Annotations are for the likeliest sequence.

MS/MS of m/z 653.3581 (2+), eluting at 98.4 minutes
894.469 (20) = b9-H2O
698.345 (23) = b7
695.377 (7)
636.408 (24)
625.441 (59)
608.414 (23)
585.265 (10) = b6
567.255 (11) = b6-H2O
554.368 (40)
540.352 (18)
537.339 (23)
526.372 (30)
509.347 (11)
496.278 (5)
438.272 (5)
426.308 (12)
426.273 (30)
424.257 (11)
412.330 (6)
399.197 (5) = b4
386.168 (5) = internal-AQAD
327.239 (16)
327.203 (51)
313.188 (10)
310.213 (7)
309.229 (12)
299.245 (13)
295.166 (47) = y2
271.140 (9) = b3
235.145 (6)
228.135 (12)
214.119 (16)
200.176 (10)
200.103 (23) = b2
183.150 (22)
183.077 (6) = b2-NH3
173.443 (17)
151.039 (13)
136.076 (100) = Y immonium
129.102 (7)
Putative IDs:
#1 AQAQADLLTVYL, probability 0.99
PTMs: none
Molecular formula: C59H96N14O19
Matched intensity: 34%
Cleavages seen: 6 of 11
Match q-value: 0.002
Stretches of unproven order: A1-Q2, A5-D6, L8-V10, Y11-L12

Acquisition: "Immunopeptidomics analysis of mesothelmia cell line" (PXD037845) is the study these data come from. Sample organism: Homo sapiens. Note that the peptides were measured with no protease digestion. Instrument for these spectra: Orbitrap Fusion.